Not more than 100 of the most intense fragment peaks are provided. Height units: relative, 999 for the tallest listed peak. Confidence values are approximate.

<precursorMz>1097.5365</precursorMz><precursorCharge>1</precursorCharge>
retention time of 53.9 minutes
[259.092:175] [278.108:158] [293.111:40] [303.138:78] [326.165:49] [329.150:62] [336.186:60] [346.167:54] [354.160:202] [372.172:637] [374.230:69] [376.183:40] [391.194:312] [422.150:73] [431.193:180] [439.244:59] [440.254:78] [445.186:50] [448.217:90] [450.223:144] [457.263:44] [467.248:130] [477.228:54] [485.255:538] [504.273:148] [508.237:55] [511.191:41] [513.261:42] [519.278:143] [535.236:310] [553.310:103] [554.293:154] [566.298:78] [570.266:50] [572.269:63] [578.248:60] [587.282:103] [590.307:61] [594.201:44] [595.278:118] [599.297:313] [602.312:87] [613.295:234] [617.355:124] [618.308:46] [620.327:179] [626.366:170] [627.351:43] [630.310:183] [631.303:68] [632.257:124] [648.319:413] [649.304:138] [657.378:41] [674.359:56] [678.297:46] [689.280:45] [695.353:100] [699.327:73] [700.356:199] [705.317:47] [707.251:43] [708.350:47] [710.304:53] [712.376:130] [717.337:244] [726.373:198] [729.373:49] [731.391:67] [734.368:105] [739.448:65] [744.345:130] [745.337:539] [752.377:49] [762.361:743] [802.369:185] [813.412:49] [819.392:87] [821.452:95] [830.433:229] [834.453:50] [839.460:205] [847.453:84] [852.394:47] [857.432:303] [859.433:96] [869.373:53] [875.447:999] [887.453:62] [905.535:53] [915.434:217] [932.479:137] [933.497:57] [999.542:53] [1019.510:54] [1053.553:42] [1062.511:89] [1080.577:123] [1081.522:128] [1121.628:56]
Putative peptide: EEILYNLGF
Estimated confidence: firm
Modified residues: none
Molecular formula: C52H76N10O16
Intensity explained: 54%
Protein: Protein ITPRID2 (ITPRID2, P28290)
Identified fragments: y_3 at 336.186 | y_4 at 450.223 | y_5 at 613.295 | y_6 at 726.373 | y_7 at 839.460 | b_2 at 259.092 | b_3 at 372.172 | b_4 at 485.255 | b_5 at 648.319 | b_6 at 762.361 | b_7 at 875.447 | b_8 at 932.479 | b_4-H2O at 467.248 | b_5-H2O at 630.310 | b_6-H2O at 744.345 | b_6-NH3 at 745.337 | b_7-H2O at 857.432 | b_8-NH3 at 915.434 | a_4 at 457.263 | a_5 at 620.327 | a_6 at 734.368 | a_7 at 847.453 | YN internal at 278.108 | LYN internal at 391.194 | YNLG internal at 448.217 | ILYN internal at 504.273 | EILY internal at 519.278 | b_5-H2O iso1 at 631.303 | b_8 iso1 at 933.497

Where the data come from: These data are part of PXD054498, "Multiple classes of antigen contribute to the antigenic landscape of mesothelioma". The sample derives from Homo sapiens. Recorded for this sample: material: pleural effusion cells; clinical group: epithelioid malignant pleural mesothelioma; extract: HLA class I peptides (W6/32 immunoprecipitation). Keep in mind that nobody digested this sample with a protease before measuring it. Spectra from Bruker Daltonics timsTOF series.